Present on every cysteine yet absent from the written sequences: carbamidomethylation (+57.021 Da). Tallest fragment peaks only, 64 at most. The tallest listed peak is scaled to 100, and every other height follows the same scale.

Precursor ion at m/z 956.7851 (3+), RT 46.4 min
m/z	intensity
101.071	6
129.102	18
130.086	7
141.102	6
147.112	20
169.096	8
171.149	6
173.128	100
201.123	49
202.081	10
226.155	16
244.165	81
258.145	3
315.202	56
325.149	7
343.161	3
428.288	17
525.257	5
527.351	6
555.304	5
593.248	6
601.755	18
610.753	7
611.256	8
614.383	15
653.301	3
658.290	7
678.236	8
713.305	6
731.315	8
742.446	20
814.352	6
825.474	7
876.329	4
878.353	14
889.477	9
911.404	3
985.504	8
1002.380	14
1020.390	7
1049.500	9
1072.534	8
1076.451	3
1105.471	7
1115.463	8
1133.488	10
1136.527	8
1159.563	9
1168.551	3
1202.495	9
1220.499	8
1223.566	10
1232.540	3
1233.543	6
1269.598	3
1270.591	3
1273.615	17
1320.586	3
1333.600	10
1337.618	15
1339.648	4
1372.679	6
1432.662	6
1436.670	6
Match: TVGDDKDM(ox)PTGSIVVNSSCM(ox)GASVIAPK (prob. 99%)
Modified residues: oxidation on M8 and oxidation on M20
Molecular formula: C117H198N32O45S3
Theoretical neutral mass: 2867.3351 Da
Error: -0.6 ppm
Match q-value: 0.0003
Peaks accounted for: 129.102: y_1-H2O; 130.086: y_1-NH3; 141.102: int AP-CO; 147.112: y_1; 169.096: int AP; 173.128: a_2; 201.123: b_2; 202.081: int NS; 226.155: y_2-H2O; 244.165: y_2; 258.145: b_3; 315.202: y_3; 343.161: int PTGS; 428.288: y_4; 525.257: y_10^2+; 527.351: y_5; 601.755: b_12-H2O^2+; 610.753: b_12^2+; 611.256: b_12^2+ 13C; 614.383: y_6; 658.290: b_13-H2O^2+; 713.305: b_7-H2O; 731.315: b_7; 742.446: y_8; 814.352: b_8-CH4SO; 825.474: y_9-CH4SO; 878.353: b_8; 889.477: y_9; 911.404: b_9-CH4SO; 985.504: y_10-CH4SO; 1049.500: y_10; 1072.534: y_11-CH4SO; 1076.451: b_10; 1105.471: a_11; 1115.463: b_11-H2O; 1133.488: b_11; 1136.527: y_11; 1202.495: b_12-H2O; 1220.499: b_12; 1223.566: y_12; 1269.598: b_13-CH4SO; 1270.591: b_13-CH4SO 13C; 1273.615: y_13-CH4SO; 1320.586: y_13-NH3; 1333.600: b_13; 1337.618: y_13; 1372.679: y_14-CH4SO; 1432.662: b_14; 1436.670: y_14

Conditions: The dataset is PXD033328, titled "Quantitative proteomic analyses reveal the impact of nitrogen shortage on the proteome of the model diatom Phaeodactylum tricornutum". Sampled organism(s): Phaeodactylum tricornutum. Sample conditions: strain: Pt1 CCMP2561; material: cells; time: 7 days. Proteolytic enzyme: trypsin. Spectra were recorded on Q Exactive HF using HCD fragmentation.